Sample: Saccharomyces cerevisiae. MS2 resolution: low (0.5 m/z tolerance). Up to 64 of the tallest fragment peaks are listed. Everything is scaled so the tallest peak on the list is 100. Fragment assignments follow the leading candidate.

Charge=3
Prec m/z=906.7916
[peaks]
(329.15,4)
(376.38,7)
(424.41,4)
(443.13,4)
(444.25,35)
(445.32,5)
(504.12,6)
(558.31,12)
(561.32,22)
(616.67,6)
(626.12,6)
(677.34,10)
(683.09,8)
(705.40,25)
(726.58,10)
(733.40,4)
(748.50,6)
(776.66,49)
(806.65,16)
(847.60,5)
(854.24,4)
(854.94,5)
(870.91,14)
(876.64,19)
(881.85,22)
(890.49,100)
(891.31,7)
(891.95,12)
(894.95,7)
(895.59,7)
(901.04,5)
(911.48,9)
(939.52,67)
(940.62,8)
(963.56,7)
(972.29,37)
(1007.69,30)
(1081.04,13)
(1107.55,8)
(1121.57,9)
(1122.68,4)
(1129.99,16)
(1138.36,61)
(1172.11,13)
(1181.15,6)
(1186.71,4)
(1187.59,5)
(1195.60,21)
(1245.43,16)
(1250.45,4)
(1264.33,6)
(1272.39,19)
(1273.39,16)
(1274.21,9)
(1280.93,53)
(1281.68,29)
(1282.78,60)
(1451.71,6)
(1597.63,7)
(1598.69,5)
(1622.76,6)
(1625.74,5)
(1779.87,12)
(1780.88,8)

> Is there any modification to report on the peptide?
Yes, modified as follows: a TMT 6/10/11-plex tag on the N-terminus, carbamidomethylation on C9, carbamidomethylation on C14, a TMT 6/10/11-plex tag on K16 and a TMT 6/10/11-plex tag on K17.

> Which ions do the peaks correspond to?
376.38 is y1 +K(tmt) | 847.60 is y3 +NK(tmt) | 424.41 is y3 2+ | 1121.57 is y5 +NC(cam) | 561.32 is y5 2+ | 683.09 is y7 2+ +NE | 726.58 is y8 2+ +S | 806.65 is y9 2+ +C(cam) | 1779.87 is y11 +PA | 890.49 is y11 2+ | 972.29 is y12 2+ +Y | 1081.04 is y14 2+ +FA | 1138.36 is y15 2+ +N | 1195.60 is y16 2+ +D | 329.15 is b1 +(tmt)-V | 444.25 is b2 +D | 558.31 is b3 +N | 705.40 is b4 +F | 939.52 is b6 +AY | 1107.55 is b8 +PA | 1597.63 is b12 | 1172.11 is b16 2+ | 1186.71 is y16-H2O 2+ | 748.50 is a5 | 911.48 is a6 | 677.34 is a4 or b10 2+ | 1007.69 is y4 or y13 2+ | 901.04 is parent-H2O 3+ | 445.32 is b2 M+1 | 940.62 is b6 M+1 | 1122.68 is y5 M+1 | 1598.69 is b12 M+1 | 1780.88 is y11 M+1

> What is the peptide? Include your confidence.
(tmt)-VDNFAYPAC(cam)SNENC(cam)NK(tmt)K(tmt) - confident, 99%

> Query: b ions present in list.
b1, b2, b3, b4, b6, b8, b12 and b16.